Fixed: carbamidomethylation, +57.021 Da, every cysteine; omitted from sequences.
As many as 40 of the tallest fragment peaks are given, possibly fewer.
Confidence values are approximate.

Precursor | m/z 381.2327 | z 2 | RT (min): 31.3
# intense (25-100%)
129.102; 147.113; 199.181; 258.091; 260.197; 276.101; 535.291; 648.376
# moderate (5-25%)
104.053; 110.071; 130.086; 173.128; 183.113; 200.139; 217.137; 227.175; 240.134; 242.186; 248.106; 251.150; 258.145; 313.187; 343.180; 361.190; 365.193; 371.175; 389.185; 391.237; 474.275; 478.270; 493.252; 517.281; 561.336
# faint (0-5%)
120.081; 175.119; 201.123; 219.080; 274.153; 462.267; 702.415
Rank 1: IIGSMIK, probability 99%
Modifications: none
Elemental formula: C34H64N8O9S
Monoisotopic mass: 760.4517 Da
Intensity explained: 79%
Backbone bonds with an ion: 6 of 6
Protein match: Hydroxyethylthiazole kinase (thiM, A0AA86AMY8)
Location: 74-80
Organism: Sulfurospirillum multivorans
Residues the ladder does not order: none
Annotated peaks: 535.29 y5; 199.18 a2; 258.09 int(GSM-H2O); 648.38 y6; 276.10 int(GSM); 260.20 y2; 147.11 y1; 129.10 y1-H2O; 389.19 int(IGSM); 130.09 y1-NH3; 258.15 int(IGS); 391.24 y3; 227.18 b2; 517.28 y5-H2O; 478.27 y4; 242.19 y2-H2O; 240.13 int(IGS-H2O); 104.05 imm(M); 219.08 int(SM)

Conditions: Species listed for the study: Sulfurospirillum multivorans and Sulfurospirillum cavolei NBRC 109482. Proteolysis was carried out with trypsin. Instrument = Orbitrap Fusion; fragmentation = HCD.